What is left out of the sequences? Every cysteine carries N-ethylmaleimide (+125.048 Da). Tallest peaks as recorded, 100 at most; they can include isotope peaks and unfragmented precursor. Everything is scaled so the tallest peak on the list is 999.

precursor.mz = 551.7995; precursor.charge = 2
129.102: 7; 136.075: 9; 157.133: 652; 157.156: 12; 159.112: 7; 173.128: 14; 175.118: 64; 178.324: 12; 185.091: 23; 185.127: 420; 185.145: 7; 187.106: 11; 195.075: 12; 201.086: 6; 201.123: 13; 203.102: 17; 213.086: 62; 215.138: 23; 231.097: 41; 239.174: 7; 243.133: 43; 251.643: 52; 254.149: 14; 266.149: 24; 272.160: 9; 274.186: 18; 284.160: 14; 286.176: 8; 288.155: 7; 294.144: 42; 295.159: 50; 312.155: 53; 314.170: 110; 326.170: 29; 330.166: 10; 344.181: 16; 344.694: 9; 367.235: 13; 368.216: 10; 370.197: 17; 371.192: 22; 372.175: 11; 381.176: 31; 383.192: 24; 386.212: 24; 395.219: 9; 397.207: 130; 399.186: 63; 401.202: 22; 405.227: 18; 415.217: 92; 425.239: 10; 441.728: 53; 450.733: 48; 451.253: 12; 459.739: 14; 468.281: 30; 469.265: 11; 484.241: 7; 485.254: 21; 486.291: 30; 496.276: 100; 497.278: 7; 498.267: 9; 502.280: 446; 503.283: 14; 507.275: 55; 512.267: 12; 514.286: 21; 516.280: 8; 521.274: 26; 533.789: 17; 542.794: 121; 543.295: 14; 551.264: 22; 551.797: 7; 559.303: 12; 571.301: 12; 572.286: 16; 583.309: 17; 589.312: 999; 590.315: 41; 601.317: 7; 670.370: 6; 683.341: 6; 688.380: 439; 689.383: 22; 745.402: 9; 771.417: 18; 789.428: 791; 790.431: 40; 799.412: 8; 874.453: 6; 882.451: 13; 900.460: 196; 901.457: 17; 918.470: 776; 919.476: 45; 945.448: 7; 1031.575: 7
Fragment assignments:
175.118: y1+
274.186: y2+
405.227: y3+
502.280: y4+
589.312: y5+
295.159: y5++
688.380: y6+
344.694: y6++
789.428: y7+
395.219: y7++
918.470: y8+
459.739: y8++
516.280: y9++
185.127: b2+
314.170: b3+
415.217: b4+
514.286: b5+
601.317: b6+
485.254: y4-NH3+
571.301: y5-H2O+
572.286: y5-NH3+
670.370: y6-H2O+
771.417: y7-H2O+
386.212: y7-H2O++
900.460: y8-H2O+
450.733: y8-H2O++
507.275: y9-H2O++
397.207: b4-H2O+
496.276: b5-H2O+
583.309: b6-H2O+
157.133: a2+
286.176: a3+
486.291: a5+
542.794: precursor-H2O++
551.797: precursor++
159.112: int VS-CO
173.128: int TV-CO
185.091: int SP
187.106: int VS
201.123: int TV
203.102: int ET-CO
213.086: int ET-H2O
215.138: int LE-CO
231.097: int ET
243.133: int LE
266.149: int VSP-H2O
284.160: int VSP
288.155: int TVS
312.155: int ETV-H2O
326.170: int LET-H2O
330.166: int ETV
344.181: int LET
497.278: b5-H2O+ iso1
503.283: y4+ iso1
543.295: precursor-H2O++ iso1
590.315: y5+ iso1
689.383: y6+ iso1
790.431: y7+ iso1
901.457: y8-H2O+ iso1
919.476: y8+ iso1
Assignment: ALETVSPMVR
Est. probability: 0.99
Other candidates: none
Formula: C47H83N13O15S; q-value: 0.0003; Order taken from the database: none

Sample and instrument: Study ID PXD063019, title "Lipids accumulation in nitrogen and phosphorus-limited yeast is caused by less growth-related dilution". The study covers Yarrowia lipolytica and Rhodotorula toruloides. Conditions of this sample: strain: IFO0880; material: cells; method: label-free data-dependent acquisition, Orbitrap Fusion Lumos. Digestion was done with trypsin. The fragments were produced by HCD.